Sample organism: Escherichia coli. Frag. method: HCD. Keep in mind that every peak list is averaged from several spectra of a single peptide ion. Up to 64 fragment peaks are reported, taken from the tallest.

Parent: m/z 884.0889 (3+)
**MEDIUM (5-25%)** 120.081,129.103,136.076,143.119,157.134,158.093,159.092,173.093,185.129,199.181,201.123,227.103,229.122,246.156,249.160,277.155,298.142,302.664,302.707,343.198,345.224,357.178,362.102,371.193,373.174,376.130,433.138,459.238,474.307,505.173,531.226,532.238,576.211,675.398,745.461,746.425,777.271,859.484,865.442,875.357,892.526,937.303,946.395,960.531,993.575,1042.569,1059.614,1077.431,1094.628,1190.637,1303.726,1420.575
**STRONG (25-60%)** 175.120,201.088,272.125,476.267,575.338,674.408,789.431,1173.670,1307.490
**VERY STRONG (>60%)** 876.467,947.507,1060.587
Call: AEAVC(cam)SQEAM(cam)DDIILASDVVMVAR
Probability: 0.50
Runners-up: AEAVC(cam)SQEAMDD(cam)IILASDVVMVAR 0.25; AEAVC(cam)SQEAMD(cam)DIILASDVVMVAR 0.25
Localization is not certain.
Annotated peaks for the first candidate:
175.120 → y1
246.156 → y2
345.224 → y3
476.267 → y4
575.338 → y5
674.408 → y6
789.431 → y7
876.467 → y8
947.507 → y9
1060.587 → y10
1173.670 → y11
201.088 → b2
272.125 → b3
371.193 → b4
531.226 → b5
875.357 → b8
946.395 → b9
158.093 → y1-NH3
459.238 → y4-NH3
1042.569 → y10-H2O
173.093 → a2
343.198 → a4
157.134 → LA-CO internal
185.129 → LA internal
201.123 → DI-CO internal
229.122 → DI internal
373.174 → ASDV internal
376.130 → C(cam)SQ internal
505.173 → C(cam)SQE internal
532.238 → b5+i